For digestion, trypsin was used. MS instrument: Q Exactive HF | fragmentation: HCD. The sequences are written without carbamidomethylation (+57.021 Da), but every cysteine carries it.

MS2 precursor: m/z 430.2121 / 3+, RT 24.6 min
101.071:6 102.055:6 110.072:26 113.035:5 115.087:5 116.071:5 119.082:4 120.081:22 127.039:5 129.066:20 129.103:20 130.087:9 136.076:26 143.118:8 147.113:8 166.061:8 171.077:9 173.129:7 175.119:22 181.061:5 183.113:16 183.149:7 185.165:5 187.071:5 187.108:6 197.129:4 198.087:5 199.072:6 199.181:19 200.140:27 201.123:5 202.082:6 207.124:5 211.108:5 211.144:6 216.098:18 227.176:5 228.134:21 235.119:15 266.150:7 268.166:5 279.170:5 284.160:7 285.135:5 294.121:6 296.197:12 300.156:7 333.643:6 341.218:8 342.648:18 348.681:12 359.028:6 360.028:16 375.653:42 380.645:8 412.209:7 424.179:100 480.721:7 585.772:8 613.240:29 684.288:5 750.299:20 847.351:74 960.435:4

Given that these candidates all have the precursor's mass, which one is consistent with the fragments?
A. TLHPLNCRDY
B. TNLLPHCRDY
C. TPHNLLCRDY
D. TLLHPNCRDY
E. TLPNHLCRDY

Answer: B
Matched b and y ions stand at 1 for A, 8 for B, 1 for C, 1 for D and 1 for E.

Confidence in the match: 99%
Fragment assignments:
| m/z | ion |
|---|---|
| 613.240 | y4 |
| 750.299 | y5 +H |
| 375.653 | y5(2+) |
| 847.351 | y6 +P |
| 424.179 | y6(2+) |
| 960.435 | y7 +L |
| 480.721 | y7(2+) |
| 216.098 | b2 +TN |
| 585.772 | y9-17(2+) |
| 198.087 | b2-18 |
| 199.072 | b2-17 |
| 183.149 | internal LP-28 |
| 199.181 | internal LL-28 |
| 200.140 | internal NL-28 |
| 207.124 | internal PH-28 |
| 211.144 | internal LP |
| 227.176 | internal LL |
| 228.134 | internal NL |
| 235.119 | internal PH |
| 341.218 | internal NLL |
| 110.072 | immonium H |
| 136.076 | immonium Y |